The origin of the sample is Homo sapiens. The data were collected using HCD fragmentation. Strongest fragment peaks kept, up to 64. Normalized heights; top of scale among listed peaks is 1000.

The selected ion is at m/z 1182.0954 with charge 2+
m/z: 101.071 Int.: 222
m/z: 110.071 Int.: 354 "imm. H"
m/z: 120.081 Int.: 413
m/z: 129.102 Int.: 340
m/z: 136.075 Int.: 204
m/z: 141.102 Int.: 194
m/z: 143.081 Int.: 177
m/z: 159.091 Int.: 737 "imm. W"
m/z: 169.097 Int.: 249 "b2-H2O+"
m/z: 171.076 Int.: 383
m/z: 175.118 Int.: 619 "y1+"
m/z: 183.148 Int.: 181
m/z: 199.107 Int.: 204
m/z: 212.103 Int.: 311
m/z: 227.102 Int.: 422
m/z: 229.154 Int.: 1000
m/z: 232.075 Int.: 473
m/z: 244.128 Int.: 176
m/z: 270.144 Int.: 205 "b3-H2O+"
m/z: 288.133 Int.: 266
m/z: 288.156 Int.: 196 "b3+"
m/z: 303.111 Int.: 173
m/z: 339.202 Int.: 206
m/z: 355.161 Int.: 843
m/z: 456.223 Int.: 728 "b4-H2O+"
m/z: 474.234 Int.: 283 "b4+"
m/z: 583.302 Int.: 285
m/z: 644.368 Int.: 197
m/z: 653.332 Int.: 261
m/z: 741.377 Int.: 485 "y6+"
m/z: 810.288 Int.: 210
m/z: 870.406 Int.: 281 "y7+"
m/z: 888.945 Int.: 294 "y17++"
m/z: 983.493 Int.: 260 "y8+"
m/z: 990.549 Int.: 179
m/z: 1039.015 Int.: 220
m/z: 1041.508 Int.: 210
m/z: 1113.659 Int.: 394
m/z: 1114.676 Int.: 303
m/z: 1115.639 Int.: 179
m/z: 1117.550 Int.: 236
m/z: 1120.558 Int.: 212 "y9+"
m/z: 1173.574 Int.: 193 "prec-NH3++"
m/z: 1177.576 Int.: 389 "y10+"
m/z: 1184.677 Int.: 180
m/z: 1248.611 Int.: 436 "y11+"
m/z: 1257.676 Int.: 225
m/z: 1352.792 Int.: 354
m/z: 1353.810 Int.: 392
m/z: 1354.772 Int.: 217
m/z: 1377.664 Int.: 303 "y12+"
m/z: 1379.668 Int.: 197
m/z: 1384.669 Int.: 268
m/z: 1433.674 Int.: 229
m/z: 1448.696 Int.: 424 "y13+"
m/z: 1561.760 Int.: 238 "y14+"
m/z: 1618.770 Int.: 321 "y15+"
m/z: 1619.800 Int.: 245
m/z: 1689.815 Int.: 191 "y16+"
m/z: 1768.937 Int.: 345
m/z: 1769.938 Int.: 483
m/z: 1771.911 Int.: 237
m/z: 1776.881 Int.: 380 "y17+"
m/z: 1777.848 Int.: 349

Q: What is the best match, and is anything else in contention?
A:
- SVTWISAGLAEAGHLEGHC(cam)LVR (prob. 99%)

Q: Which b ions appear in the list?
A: b3 and b4.

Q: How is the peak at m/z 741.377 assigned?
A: The peak at m/z 741.377 is y6+: the last 6 residues (GHCLVR), charge 1+.

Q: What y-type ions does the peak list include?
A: y1, y6, y7, y8, y9, y10, y11, y12, y13, y14, y15, y16 and y17.

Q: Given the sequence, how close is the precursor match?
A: Since the calculated m/z is 1182.0999, the error works out to -3.8 ppm.